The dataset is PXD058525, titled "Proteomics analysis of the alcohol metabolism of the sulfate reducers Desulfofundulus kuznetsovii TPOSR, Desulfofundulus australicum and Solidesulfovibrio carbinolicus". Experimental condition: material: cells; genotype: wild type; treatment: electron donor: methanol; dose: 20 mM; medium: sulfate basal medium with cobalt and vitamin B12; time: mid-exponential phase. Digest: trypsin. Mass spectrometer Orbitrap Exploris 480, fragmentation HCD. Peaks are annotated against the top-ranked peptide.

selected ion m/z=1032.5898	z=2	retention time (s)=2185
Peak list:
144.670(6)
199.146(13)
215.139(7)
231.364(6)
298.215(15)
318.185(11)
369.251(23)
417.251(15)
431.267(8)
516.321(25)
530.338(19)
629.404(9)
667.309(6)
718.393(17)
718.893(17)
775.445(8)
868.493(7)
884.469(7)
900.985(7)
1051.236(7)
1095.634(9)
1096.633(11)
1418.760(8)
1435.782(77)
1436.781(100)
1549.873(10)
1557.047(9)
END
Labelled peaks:
| m/z | ion |
|---|---|
| 199.146 | b2 |
| 215.139 | internal TL |
| 298.215 | b3 |
| 318.185 | internal VAF |
| 369.251 | b4 |
| 417.251 | internal VVAF |
| 431.267 | internal VAFI |
| 516.321 | b5 |
| 629.404 | b6 |
| 718.393 | y12++ |
| 718.893 | y12++ isotope |
| 1095.634 | y9 |
| 1096.633 | y9 isotope |
| 1418.760 | y12-NH3 |
| 1435.782 | y12 |
| 1436.781 | y12 isotope |
Best hit: VVVAFIPNEPPRWPTLTK 90%
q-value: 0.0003; Protein: Dissimilatory-type sulfite reductase subunit beta (dsrB, A0A4P6HUH6)